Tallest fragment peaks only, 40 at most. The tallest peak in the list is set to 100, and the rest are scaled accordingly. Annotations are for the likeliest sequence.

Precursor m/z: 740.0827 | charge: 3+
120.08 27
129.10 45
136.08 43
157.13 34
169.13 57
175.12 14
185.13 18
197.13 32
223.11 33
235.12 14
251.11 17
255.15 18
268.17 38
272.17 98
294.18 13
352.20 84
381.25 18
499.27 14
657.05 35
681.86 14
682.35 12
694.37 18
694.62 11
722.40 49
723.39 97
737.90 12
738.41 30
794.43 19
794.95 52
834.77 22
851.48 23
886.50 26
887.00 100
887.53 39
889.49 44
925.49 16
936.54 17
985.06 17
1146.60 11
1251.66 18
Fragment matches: 294.18 -> y2+ +FK | 268.17 -> y4++ +LQ | 889.49 -> y8+ | 1146.60 -> y10+ +EK | 737.90 -> y13++ +LTN | 794.43 -> y14++ +L | 886.50 -> y16++ +AI | 251.11 -> b2+ +YS | 129.10 -> y1-H2O+ | 223.11 -> a2+ | 381.25 -> internal PVAI | 120.08 -> immonium F | 136.08 -> immonium Y
Peptide candidates: {"YSPVAILLTNEKPEGALQFK": 0.90}
Chemical formula: C103H164N24O30
Precursor mass error: +9.8 ppm
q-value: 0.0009
Protein: Uncharacterized conserved protein, DUF169 family (SAMN02745219_02339, A0A1M6IIP1)
Position in protein: 13-32
Precursor neutral mass: 2217.226 Da

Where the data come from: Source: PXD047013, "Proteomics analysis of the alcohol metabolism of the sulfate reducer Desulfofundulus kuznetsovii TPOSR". Sample organism: Desulfofundulus sp. TPOSR. The sample: strain: TPOSR (DSM 110707); genome: GCF_011393055.1; material: cells; treatment: lactate (20 mM) as electron donor; time: mid-exponential phase. Digestion enzyme: trypsin. Mass spectrometer: Orbitrap Exploris 480. Fragmentation method: HCD.